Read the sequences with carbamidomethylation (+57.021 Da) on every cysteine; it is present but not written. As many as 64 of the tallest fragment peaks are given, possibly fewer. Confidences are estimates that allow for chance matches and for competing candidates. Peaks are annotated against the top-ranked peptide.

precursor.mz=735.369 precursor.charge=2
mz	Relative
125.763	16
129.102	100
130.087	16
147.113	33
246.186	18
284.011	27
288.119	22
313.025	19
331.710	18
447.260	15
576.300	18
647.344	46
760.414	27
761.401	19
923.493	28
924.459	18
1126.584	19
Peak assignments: {"147.113": "y1", "246.186": "y2", "447.260": "y4", "576.300": "y5", "647.344": "y6", "760.414": "y7", "923.493": "y8", "129.102": "y1-18", "130.087": "y1-17"}
Peptide call: KSEAMYLAENSVK
ID confidence: 99%
Theoretical neutral mass: 1468.7232 Da
Share of listed intensity explained: 65%
Cleavages seen: 7 of 12
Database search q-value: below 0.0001
Protein match: Oligopeptide-binding protein AmiA (amiA, P18791)
Neutral mass: 1468.723 Da
Residues whose order the peaks leave open: K1-M5, N10-S11

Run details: The study's record names Streptococcus pneumoniae TIGR4 and Streptococcus pneumoniae D39. Cleaved with trypsin. The instrument was Q Exactive HF.